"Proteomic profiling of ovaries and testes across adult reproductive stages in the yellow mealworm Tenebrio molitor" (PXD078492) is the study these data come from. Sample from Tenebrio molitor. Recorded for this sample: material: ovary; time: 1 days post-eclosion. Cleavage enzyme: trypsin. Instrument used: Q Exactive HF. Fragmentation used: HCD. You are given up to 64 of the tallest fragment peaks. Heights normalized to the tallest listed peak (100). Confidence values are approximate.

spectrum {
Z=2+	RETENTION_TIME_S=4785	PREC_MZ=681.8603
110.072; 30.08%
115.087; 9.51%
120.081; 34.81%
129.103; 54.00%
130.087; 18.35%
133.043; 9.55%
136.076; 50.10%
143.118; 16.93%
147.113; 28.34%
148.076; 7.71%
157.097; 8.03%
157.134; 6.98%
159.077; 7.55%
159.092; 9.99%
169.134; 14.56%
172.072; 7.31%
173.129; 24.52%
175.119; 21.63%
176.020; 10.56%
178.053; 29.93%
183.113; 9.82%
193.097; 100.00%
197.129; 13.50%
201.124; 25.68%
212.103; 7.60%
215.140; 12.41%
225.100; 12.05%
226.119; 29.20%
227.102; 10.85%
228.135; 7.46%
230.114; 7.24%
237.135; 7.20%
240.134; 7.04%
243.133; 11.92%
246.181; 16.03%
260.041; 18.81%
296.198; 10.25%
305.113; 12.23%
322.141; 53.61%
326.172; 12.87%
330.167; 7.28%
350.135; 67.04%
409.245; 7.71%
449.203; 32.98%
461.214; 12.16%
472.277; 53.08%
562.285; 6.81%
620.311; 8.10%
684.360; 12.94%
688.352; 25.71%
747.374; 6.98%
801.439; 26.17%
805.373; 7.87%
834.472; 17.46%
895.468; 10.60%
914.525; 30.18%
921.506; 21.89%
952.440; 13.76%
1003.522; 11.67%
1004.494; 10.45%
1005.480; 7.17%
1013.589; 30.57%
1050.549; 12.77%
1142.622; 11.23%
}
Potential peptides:
* [+57.0215]-YEVILSEPEVK, probability 0.80
Neutral mass: 1361.706 Da
Identified fragments: 129.103 y1-18; 130.087 y1-17; 136.076 Y immonium; 147.113 y1; 173.129 LS-28 internal; 183.113 LS-18 internal; 193.097 a1; 201.124 LS internal; 227.102 EP internal; 246.181 y2; 322.141 a2; 326.172 PEV internal; 330.167 LSE internal; 350.135 b2; 449.203 b3; 472.277 y4; 562.285 b4; 688.352 y6; 801.439 y7; 914.525 y8; 1013.589 y9; 1142.622 y10